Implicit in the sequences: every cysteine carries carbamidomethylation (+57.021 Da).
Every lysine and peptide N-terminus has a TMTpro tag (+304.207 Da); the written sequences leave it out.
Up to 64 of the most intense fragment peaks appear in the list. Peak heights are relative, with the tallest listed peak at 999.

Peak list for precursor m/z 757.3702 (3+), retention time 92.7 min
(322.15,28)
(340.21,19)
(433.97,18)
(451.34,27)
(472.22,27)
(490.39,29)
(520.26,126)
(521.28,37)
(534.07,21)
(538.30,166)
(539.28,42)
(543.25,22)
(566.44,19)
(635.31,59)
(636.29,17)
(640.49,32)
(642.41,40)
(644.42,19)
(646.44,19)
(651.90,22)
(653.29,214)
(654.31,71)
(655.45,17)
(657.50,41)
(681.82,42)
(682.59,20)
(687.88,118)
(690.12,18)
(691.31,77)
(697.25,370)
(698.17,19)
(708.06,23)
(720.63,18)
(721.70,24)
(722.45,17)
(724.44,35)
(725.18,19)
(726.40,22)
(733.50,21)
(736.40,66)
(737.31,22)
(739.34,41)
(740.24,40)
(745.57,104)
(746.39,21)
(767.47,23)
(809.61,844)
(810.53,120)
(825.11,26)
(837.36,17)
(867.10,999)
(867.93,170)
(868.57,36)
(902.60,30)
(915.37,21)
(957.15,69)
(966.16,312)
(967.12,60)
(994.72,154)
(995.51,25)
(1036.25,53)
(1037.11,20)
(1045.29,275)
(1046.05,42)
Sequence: FWEVISDEHGIDPTGTY, 99%
Theoretical neutral mass: 2269.0864 Da
Explained intensity: 62%
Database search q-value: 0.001
Residues whose order the peaks leave open: F1-E3, V4-H9, G10-I11, P13-T14
Explained peaks: 538.30 [y_5+], 653.29 [y_6+ +D], 767.47 [b_3+ +FWE], 724.44 [b_9++], 809.61 [b_11++ +GI], 867.10 [b_12++ +D], 966.16 [b_14++ +PT], 994.72 [b_15++ +G], 1045.29 [b_16++ +T], 322.15 [y_3-H2O+], 520.26 [y_5-H2O+], 635.31 [y_6-H2O+], 739.34 [a_3+], 521.28 [y_5-H2O+ iso1], 539.28 [y_5+ iso1], 636.29 [y_6-H2O+ iso1], 654.31 [y_6+ iso1]

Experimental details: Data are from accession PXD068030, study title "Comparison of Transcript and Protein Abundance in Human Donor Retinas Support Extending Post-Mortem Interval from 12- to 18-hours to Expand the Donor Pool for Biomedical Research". organism=Homo sapiens. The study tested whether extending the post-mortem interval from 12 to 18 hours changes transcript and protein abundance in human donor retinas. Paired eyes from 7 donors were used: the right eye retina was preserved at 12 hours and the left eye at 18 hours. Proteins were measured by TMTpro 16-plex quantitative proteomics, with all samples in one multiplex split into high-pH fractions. Experimental condition: material: retina (macular punch inferior to fovea); mixed in multiplex: post-mortem interval 12 h and 18 h, 7 donors; fraction: high pH fraction 24% acetonitrile. Proteins were proteolysed with trypsin. Which instrument and fragmentation? Orbitrap Eclipse and CID. The fragment scans are low resolution (about ±0.5 m/z).